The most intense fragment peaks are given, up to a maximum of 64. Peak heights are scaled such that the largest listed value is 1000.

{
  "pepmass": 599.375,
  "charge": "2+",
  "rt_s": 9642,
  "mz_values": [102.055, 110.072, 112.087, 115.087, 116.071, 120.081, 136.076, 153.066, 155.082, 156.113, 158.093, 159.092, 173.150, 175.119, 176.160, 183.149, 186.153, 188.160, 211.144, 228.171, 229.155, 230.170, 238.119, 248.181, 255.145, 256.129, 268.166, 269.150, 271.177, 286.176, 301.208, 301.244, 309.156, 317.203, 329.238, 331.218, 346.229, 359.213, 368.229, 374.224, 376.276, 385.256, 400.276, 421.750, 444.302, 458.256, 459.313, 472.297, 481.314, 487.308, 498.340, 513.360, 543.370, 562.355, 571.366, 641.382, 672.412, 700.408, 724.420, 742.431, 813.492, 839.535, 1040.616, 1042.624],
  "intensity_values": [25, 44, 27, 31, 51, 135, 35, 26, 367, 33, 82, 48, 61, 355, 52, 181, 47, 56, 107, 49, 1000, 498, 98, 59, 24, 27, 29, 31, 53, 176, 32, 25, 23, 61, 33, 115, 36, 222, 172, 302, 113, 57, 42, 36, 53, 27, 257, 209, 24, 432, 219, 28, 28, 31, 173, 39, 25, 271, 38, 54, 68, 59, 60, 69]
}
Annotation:
175.12  y1 +R
385.26  y3 +PL
498.34  y4 +L
839.54  y7 +LVE
359.21  b1 +[TMT6plex]-E
472.30  b2 +L
571.37  b3 +V
700.41  b4 +E
813.49  b5 +L
158.09  y1-NH3
271.18  y2-NH3
368.23  y3-NH3
481.31  y4-NH3
331.22  a1
444.30  a2
543.37  a3
672.41  a4
102.06  imm(E)
112.09  imm(R-NH3)
230.17  whole tag
Potential peptides:
#1 [TMT6plex]-ELVELPLR, probability 0.99
Mods: a TMT 6/10/11-plex tag on the N-terminus
Monoisotopic mass: 1196.7332 Da
Matched intensity: 38%
Protein: Cell division cycle protein 48 (EMIHUDRAFT_439359, R1B302)
Residues the ladder does not order: P6-L7

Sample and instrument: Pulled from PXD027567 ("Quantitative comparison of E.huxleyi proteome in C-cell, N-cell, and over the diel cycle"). Material from Emiliania huxleyi was analysed. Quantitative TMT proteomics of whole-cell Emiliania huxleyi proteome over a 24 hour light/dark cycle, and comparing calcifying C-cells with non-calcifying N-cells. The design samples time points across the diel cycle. Proteins were proteolysed with trypsin. The peptide ions were fragmented by HCD; the mass spectrometer was Q Exactive HF.